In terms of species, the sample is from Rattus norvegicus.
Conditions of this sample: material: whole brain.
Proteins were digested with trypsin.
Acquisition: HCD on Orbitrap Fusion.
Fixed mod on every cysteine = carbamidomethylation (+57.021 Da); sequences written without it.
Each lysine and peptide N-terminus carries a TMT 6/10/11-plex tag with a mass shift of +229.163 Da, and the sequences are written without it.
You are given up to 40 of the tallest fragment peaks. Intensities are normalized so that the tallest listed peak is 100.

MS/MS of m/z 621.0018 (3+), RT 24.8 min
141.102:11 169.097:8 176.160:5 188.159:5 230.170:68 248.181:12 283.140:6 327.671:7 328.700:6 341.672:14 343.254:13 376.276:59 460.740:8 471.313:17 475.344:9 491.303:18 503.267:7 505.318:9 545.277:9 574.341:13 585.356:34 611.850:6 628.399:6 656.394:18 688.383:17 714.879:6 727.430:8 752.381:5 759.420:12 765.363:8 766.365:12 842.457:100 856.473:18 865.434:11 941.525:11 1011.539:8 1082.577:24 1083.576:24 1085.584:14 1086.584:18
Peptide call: LQNAADVPANM[Oxidation]DK [very strong]
PTMs: oxidation on M11
Formula: C73[13C]8H135N19[15N]2O26S
Monoisotopic mass: 1859.9817 Da
Matched intensity: 68%
Backbone bonds with an ion: 10 of 12
Protein: Cytosolic purine 5'-nucleotidase (Nt5c2, D3ZMY7)
Organism: Rattus norvegicus
Neutral mass: 1859.984 Da
Fragment matches:
y1	376.276
y2	491.303
y4	752.381
y6++	460.740
b1	343.254
b2	471.313
b3	585.356
b4	656.394
b5	727.430
b6	842.457
b7	941.525
y3-CH4SO	574.341
y4-CH4SO	688.383
y5-CH4SO	759.420
y6-CH4SO	856.473
a4	628.399
internal PA-CO	141.102
internal PA	169.097
internal PAN	283.140
whole tag	230.170